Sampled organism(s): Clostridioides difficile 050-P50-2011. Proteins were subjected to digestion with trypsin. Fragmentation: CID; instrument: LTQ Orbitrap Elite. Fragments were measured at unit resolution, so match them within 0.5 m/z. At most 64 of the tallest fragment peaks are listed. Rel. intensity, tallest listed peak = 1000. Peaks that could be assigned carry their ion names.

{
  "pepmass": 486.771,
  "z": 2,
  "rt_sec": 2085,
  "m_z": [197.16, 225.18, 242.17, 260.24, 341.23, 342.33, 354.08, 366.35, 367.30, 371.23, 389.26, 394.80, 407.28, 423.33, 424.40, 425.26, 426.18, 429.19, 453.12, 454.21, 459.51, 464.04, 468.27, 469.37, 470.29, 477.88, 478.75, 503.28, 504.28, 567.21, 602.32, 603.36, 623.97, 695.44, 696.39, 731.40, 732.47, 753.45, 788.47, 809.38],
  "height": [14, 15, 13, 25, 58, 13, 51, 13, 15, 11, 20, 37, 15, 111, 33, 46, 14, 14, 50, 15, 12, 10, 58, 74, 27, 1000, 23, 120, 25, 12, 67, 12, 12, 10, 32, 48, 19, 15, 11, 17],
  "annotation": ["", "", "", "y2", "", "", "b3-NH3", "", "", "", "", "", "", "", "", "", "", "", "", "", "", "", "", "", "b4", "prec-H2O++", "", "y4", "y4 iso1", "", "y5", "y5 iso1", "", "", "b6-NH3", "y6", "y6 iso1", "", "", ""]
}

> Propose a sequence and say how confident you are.
QLEVNEIK 99%

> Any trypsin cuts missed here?
No, none.

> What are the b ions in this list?
b4.

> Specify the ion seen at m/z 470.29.
m/z 470.29 = b4; the first 4 residues (QLEV), charge 1+.